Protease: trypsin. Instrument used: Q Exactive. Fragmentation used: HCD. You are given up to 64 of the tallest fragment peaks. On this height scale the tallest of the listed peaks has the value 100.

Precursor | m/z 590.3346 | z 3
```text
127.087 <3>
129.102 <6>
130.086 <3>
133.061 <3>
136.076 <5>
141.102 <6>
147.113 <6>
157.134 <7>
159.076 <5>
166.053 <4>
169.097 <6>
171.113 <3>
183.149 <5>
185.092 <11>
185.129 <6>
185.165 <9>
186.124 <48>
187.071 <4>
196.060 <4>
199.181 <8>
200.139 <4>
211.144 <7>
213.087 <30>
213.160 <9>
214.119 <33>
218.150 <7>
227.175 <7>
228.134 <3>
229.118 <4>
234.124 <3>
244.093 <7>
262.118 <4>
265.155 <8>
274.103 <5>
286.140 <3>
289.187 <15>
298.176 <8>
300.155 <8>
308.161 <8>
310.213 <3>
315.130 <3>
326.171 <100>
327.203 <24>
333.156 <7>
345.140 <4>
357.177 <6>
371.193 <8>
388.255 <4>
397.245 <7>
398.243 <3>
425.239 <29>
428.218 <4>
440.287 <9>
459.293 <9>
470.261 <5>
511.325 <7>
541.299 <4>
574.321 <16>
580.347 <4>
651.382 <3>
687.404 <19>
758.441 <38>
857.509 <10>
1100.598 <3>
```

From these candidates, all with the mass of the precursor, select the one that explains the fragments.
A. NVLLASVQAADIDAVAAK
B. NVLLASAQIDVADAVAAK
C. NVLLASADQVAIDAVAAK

C.

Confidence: 99%
Ion assignments:
* 186.124 = a2
* 758.441 = y8
* 214.119 = b2
* 327.203 = b3
* 687.404 = y7
* 574.321 = y6
* 289.187 = y3
* 857.509 = y9
* 459.293 = y5
* 440.287 = b4
* 300.155 = int(AID)
* 371.193 = int(AIDA)
* 511.325 = b5
* 218.150 = y2
* 129.102 = y1-H2O
* 357.177 = int(DAVA)
* 147.113 = y1
* 274.103 = int(SAD)
* 388.255 = y4
* 580.347 = b6-H2O
* 200.139 = y2-H2O
* 345.140 = int(ASAD)
* 651.382 = b7-H2O
* 286.140 = int(DAV)
* 1100.598 = y11
* 315.130 = int(ADQ)
* 130.086 = y1-NH3